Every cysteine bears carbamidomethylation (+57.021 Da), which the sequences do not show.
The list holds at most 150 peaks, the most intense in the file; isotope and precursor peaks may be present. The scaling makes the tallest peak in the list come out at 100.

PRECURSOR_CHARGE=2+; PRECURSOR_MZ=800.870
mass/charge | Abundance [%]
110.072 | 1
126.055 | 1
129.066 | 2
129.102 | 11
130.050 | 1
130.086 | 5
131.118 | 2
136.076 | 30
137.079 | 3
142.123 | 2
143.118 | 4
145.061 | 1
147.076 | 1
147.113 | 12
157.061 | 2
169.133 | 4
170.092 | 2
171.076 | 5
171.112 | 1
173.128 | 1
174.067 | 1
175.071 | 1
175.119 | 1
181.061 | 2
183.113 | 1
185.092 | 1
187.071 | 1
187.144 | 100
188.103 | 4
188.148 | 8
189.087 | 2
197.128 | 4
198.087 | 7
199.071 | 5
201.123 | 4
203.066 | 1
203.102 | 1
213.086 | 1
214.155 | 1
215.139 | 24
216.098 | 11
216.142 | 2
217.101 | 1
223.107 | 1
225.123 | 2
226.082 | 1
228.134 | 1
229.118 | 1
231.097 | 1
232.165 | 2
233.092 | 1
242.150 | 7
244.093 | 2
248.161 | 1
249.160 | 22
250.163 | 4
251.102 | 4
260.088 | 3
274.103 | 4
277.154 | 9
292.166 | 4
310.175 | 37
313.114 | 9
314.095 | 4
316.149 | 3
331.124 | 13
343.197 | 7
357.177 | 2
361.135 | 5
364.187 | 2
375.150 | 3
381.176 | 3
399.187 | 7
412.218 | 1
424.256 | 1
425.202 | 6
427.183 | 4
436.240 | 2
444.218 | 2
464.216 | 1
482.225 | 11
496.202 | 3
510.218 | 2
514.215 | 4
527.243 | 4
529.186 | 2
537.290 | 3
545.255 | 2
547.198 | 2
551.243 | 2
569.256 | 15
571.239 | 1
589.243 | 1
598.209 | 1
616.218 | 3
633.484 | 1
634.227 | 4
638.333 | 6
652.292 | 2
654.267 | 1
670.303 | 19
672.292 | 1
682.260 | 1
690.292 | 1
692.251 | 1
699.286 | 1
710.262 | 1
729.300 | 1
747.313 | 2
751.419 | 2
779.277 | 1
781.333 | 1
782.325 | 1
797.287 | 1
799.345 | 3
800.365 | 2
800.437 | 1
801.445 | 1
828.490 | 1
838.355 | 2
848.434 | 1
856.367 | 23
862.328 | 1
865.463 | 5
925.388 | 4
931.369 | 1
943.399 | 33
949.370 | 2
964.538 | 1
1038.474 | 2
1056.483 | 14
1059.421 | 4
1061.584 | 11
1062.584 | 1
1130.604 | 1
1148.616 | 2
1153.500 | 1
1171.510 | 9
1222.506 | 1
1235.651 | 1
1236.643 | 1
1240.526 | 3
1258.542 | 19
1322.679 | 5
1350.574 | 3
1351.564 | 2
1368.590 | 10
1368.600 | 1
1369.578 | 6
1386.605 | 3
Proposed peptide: TLQSDLSGETSGDYK, confident, 99%
Formula: C66H105N17O29; Backbone bonds with an ion: 12 of 14; Source protein: Annexin (LOC118269061, A0A9R0EKB8); Species: Spodoptera frugiperda; Measured neutral mass: 1599.725 Da
Peaks accounted for: 129.102 = y1-H2O, 130.086 = y1-NH3, 136.076 = Y immonium, 137.079 = Y immonium isotope, 145.061 = internal SG, 147.113 = y1, 171.076 = internal TS-H2O, 173.128 = internal LS-CO, 175.071 = internal SD-CO, 183.113 = internal LS-H2O, 187.071 = internal GE, 187.144 = a2, 188.103 = internal QS-CO, 188.148 = a2 isotope, 189.087 = internal TS, 197.128 = b2-H2O, 198.087 = internal QS-H2O, 201.123 = internal LS, 203.066 = internal SD, 203.102 = internal ET-CO, 213.086 = internal ET-H2O, 214.155 = internal LQ-CO, 215.139 = b2, 216.098 = internal QS, 216.142 = b2 isotope, 217.101 = internal QS isotope, 229.118 = internal DL, 231.097 = internal ET, 242.150 = internal LQ, 260.088 = internal SGD, 274.103 = internal SGE, 292.166 = y2-H2O, 310.175 = y2, 313.114 = internal QSD-H2O, 316.149 = internal SDL, 331.124 = internal QSD, 343.197 = b3, 361.135 = internal TSGD, 375.150 = internal SGET, 412.218 = b4-H2O, 425.202 = y3, 464.216 = y4-H2O, 482.225 = y4, 527.243 = b5-H2O, 545.255 = b5, 551.243 = y5-H2O, 569.256 = y5, 652.292 = y6-H2O, 670.303 = y6, 781.333 = y7-H2O, 782.325 = y7-NH3, 838.355 = y8-H2O, 856.367 = y8, 925.388 = y9-H2O, 943.399 = y9, 1038.474 = y10-H2O, 1056.483 = y10, 1153.500 = y11-H2O, 1171.510 = y11, 1240.526 = y12-H2O, 1258.542 = y12, 1368.590 = y13-H2O, 1386.605 = y13

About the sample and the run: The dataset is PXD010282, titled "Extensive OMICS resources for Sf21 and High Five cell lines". Species listed for the study: Spodoptera frugiperda and Trichoplusia ni. Sample details: strain: Sf21; material: cells; extract: tryptic peptides, high pH reversed-phase prefractionated; method: MaxQuant Andromeda peak list, HCD FTMS. Cleaved with trypsin. Fragment peaks have been charge-reduced to 1+ wherever their charge could be determined.